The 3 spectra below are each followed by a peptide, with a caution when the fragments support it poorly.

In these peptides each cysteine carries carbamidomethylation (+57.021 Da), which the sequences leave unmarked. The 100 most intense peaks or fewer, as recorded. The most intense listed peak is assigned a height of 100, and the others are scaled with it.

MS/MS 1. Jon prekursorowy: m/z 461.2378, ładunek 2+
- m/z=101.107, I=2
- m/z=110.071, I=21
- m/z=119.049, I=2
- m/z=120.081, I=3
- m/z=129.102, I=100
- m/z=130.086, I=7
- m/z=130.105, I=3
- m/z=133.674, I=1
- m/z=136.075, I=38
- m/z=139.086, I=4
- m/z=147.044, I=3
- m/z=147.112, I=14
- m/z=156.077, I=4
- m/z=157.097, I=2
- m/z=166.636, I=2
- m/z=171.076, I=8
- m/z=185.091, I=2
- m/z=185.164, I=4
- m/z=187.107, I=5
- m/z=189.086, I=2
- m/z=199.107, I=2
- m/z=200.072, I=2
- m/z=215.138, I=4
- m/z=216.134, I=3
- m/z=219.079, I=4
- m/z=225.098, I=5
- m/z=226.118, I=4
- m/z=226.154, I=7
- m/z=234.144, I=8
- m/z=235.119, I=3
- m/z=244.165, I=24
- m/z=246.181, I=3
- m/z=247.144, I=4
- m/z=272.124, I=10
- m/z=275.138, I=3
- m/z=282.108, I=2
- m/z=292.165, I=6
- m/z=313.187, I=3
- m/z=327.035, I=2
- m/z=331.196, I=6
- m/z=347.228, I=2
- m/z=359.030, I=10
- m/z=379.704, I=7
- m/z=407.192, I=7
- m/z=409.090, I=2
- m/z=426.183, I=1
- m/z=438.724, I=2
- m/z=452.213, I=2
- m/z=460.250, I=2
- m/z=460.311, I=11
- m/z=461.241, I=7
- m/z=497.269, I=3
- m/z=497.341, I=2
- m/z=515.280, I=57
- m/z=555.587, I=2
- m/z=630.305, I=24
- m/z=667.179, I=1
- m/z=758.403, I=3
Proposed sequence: YKDP(ox)ASPK (favoured, 75%)
Identified fragments:
y1 147.112
y2 244.165
y3 331.196
y5 515.280
y6 630.305
y7 758.403
y7(2+) 379.704
b2 292.165
b3 407.192
y1-18 129.102
y1-17 130.086
y2-18 226.154
y3-18 313.187
y5-18 497.269
b2-17 275.138
int P(ox)A-28 157.097
int P(ox)A 185.091
int P(ox)AS 272.124
immonium K 101.107
immonium Y 136.075
y1-18+i 130.105

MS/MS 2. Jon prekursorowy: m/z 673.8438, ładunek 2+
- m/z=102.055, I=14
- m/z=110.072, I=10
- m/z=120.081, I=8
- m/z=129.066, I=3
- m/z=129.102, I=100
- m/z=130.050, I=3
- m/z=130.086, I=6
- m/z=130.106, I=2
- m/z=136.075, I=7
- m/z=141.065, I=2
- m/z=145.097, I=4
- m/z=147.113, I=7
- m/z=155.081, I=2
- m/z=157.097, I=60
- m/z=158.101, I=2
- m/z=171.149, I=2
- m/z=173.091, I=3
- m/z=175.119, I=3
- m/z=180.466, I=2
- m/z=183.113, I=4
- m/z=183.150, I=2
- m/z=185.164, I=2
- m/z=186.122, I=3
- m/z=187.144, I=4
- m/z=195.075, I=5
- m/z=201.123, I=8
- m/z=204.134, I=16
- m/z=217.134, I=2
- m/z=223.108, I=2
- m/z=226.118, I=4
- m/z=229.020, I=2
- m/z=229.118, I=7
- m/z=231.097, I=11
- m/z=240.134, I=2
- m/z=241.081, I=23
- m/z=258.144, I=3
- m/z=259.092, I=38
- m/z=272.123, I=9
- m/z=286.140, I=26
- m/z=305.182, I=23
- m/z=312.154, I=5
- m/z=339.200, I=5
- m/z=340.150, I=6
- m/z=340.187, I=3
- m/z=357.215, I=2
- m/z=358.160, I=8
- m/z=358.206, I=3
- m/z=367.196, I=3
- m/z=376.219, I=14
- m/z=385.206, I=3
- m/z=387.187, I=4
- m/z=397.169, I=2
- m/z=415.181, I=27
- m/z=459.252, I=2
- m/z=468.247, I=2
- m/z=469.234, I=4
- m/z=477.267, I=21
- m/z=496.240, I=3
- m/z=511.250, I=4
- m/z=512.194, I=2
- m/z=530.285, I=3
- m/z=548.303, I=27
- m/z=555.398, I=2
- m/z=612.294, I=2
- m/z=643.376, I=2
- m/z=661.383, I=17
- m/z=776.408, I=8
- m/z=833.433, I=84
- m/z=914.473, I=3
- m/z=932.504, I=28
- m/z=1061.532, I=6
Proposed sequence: GVEEVGDLATATGK (secure, 99%)
Share of listed intensity explained: 85%
Order not shown by the fragments: G1-V2
Identified fragments:
y1 147.113
y2 204.134
y3 305.182
y4 376.219
y5 477.267
y6 548.303
y7 661.383
y8 776.408
y9 833.433
y10 932.504
b2 157.097
b3 286.140
b4 415.181
y1-17 130.086
y2-18 186.122
y4-18 358.206
y5-18 459.252
y7-18 643.376
b4-18 397.169
b5-18 496.240
a2 129.102
a3 258.144
a4 387.187
int AT-28 145.097
int AT-18 155.081
int AT 173.091
int VE-28 201.123
int VE 229.118
int EE-28 231.097
int EE-18 241.081
int EE 259.092
int VGD 272.123
int VEE-18 340.150
int LATA 357.215
int VEE 358.160
int VGDL 385.206
immonium E 102.055
a2+i 130.106
b2+i 158.101

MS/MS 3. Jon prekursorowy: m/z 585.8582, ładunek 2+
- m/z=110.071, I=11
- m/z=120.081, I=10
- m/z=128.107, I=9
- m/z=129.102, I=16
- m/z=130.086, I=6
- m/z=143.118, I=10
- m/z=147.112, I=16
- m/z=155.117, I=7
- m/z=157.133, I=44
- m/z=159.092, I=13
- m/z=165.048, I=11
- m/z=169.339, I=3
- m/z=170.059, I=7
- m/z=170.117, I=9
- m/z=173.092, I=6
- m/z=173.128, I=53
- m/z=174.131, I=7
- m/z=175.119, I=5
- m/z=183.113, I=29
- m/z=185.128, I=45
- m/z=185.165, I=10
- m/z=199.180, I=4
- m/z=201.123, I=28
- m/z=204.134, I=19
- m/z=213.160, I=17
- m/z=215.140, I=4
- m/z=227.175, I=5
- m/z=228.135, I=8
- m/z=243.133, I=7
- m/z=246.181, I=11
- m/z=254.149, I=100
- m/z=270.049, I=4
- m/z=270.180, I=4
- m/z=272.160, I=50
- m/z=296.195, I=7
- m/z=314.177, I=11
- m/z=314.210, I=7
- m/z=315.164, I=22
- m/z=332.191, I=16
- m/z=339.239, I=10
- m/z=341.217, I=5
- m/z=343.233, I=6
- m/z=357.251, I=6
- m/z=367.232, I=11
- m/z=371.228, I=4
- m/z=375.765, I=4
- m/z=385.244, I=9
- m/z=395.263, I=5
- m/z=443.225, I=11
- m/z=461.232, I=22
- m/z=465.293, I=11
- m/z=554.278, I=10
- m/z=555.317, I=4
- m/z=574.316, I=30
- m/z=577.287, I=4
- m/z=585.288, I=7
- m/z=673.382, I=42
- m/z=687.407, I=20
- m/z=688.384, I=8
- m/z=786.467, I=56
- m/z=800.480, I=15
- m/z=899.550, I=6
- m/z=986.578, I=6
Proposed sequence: unidentified

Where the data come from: This one is from Saccharomycopsis capsularis. The study asks whether the conserved tRNA-Leu(CAG) gene of Saccharomycopsis yeasts causes CUG codons to be read as leucine as well as serine, particularly in meiosis and sporulation genes. This dataset holds shotgun proteomics of sporulating Saccharomycopsis capsularis strain CBS 5064 cultures, searched for CUG-site amino acid identity. Protein cleavage by trypsin. The spectra were recorded on Q Exactive. Charge deconvolution was applied to those fragments whose charge was readable.